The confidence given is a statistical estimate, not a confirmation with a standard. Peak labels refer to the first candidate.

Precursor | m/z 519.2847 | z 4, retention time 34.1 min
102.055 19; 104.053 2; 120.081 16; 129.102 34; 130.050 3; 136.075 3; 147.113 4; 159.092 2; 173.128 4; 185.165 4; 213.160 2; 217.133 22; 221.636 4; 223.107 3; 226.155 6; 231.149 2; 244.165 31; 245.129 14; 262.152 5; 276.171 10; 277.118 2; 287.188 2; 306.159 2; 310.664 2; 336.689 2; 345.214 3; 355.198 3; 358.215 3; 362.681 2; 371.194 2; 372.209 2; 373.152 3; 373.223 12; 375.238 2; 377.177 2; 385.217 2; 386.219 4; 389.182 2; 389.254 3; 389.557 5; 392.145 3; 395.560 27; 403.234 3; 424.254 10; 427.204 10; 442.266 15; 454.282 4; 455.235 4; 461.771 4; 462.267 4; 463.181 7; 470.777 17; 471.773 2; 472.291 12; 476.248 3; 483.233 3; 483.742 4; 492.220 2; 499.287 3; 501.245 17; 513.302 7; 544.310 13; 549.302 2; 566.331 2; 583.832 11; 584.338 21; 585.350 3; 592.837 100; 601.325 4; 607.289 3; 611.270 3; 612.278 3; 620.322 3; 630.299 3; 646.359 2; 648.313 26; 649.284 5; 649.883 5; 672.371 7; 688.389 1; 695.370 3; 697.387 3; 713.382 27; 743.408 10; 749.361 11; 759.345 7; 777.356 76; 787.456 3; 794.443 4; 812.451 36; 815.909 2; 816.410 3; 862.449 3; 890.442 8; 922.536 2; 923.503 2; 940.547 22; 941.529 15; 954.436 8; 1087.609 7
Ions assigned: 147.113 [y1 +K]; 244.165 [y2 +P]; 345.214 [y3 +T]; 442.266 [y4 +P]; 221.636 [y4^2+]; 513.302 [y5 +A]; 584.338 [y6 +A]; 713.382 [y7 +E]; 812.451 [y8 +V]; 940.547 [y9 +K]; 470.777 [y9^2+]; 1087.609 [y10 +F]; 544.310 [y10^2+]; 592.837 [y11^2+ +P]; 395.560 [y11^3+]; 386.219 [b3 +KWA]; 501.245 [b4 +D]; 648.313 [b5 +F]; 777.356 [b6 +E]; 389.182 [b6^2+]; 890.442 [b7 +I]; 129.102 [y1-H2O]; 226.155 [y2-H2O]; 424.254 [y4-H2O]; 566.331 [y6-H2O]; 695.370 [y7-H2O]; 794.443 [y8-H2O]; 922.536 [y9-H2O]; 461.771 [y9-H2O^2+]; 462.267 [y9-NH3^2+]; 583.832 [y11-H2O^2+]; 483.233 [b4-H2O]; 630.299 [b5-H2O]; 759.345 [b6-H2O]; 287.188 [a2]; 620.322 [a5]; 749.361 [a6]; 862.449 [a7]; 217.133 [int(PF-CO)]; 245.129 [int(PF)]; 276.171 [int(FK)]; 277.118 [int(FE)]; 358.215 [int(IPF)]; 371.194 [int(VEAA)]; 373.152 [int(WAD)]; 373.223 [int(PFK)]; 375.238 [int(FKV)]; 392.145 [int(DFE)]; 463.181 [int(ADFE)]; 472.291 [int(PFKV)]; 672.371 [int(PFKVEA)]; 102.055 [immonium E]; 120.081 [immonium F]; 159.092 [immonium W]
ID: KWADFEIPFKVEAAPTPK (prob. 90%)
Modified residues: none | Chemical formula: C100H148N22O26 | Calculated monoisotopic mass: 2073.0935 Da | Error: +7.8 ppm | Explained intensity: 81% | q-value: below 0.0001 | Protein's organism: Akkermansia muciniphila | Neutral mass: 2073.110 Da

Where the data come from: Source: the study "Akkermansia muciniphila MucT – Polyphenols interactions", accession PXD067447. The sample was obtained from Akkermansia muciniphila ATCC BAA-835. Cleavage enzyme: trypsin. MS2 spectra: HCD, acquired on Orbitrap Exploris 480.